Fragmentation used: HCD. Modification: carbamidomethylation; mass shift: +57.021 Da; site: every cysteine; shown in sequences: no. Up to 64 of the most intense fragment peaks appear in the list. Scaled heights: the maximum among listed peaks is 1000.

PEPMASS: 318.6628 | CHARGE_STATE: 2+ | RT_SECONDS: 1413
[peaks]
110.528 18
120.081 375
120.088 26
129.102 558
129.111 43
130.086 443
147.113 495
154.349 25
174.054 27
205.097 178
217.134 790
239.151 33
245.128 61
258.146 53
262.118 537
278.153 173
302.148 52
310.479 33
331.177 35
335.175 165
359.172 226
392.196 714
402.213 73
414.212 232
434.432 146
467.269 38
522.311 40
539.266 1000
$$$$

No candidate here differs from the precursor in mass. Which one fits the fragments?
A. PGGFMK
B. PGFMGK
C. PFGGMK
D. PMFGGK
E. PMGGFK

C; PFGGMK. Ion types: b and y; matched: 4 for A, 4 for B, 8 for C, 2 for D and 2 for E.

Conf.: 98%
Ion assignments:
539.266 → y5
217.134 → a2
392.196 → y4
129.102 → y1-H2O
262.118 → internal FGG
147.113 → y1
130.086 → y1-NH3
120.081 → imm F
359.172 → b4
205.097 → internal FG
278.153 → y2
335.175 → y3
245.128 → b2
302.148 → b3
331.177 → a4